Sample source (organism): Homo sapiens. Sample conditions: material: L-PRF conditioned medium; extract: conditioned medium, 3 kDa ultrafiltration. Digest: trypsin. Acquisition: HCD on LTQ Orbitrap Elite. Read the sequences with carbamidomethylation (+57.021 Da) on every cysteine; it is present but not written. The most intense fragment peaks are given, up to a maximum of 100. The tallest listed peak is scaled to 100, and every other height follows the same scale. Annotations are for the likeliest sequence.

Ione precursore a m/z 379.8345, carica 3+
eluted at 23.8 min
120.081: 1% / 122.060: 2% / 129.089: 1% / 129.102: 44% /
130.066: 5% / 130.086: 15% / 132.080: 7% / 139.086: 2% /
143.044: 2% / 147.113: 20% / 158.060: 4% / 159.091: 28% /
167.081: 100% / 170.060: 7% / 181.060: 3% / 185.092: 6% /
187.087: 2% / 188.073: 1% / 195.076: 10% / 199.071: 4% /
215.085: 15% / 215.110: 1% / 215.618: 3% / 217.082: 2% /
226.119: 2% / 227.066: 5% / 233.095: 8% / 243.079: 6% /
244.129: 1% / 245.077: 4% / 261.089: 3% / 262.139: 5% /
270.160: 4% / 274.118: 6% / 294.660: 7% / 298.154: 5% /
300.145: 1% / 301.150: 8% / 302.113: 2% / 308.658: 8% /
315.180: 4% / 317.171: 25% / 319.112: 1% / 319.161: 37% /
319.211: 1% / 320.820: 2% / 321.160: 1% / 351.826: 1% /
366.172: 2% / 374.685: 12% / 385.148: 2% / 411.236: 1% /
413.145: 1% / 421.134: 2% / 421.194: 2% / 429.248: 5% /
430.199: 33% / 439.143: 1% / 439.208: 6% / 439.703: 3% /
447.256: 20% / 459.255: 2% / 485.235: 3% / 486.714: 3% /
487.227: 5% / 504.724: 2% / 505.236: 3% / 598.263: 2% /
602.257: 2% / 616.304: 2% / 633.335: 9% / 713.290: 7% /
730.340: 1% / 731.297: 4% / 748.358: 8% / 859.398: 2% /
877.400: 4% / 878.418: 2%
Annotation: 147.113 = y1 +K | 262.139 = y2 +D | 319.161 = y3 +G | 447.256 = y4 +K | 633.335 = y5 +W | 317.171 = y5^2+ | 748.358 = y6 +D | 374.685 = y6^2+ | 877.400 = y7 +E | 439.208 = y7^2+ | 504.724 = y8^2+ +M | 261.089 = b2 +EM | 129.102 = y1-H2O | 130.086 = y1-NH3 | 244.129 = y2-H2O | 301.150 = y3-H2O | 429.248 = y4-H2O | 215.618 = y4-NH3^2+ | 616.304 = y5-NH3 | 308.658 = y5-NH3^2+ | 366.172 = y6-NH3^2+ | 859.398 = y7-H2O | 430.199 = y7-H2O^2+ | 243.079 = b2-H2O | 233.095 = a2 | 217.082 = internal-ED-CO | 227.066 = internal-ED-H2O | 245.077 = internal-ED | 274.118 = internal-DW-CO | 302.113 = internal-DW | 315.180 = internal-WK | 487.227 = internal-DWKG | 159.091 = imm W
ID: EMEDWKGDK
Probability: 99%
Modifications: none
Formula: C48H72N12O18S
Calculated monoisotopic mass: 1136.4808 Da
Precursor error: +0.7 ppm
Matched intensity: 59%
Bond coverage: 8 of 8
Protein: Fibrinogen beta chain (FGB, P02675)
Taxon: Homo sapiens
Residues the ladder does not order: none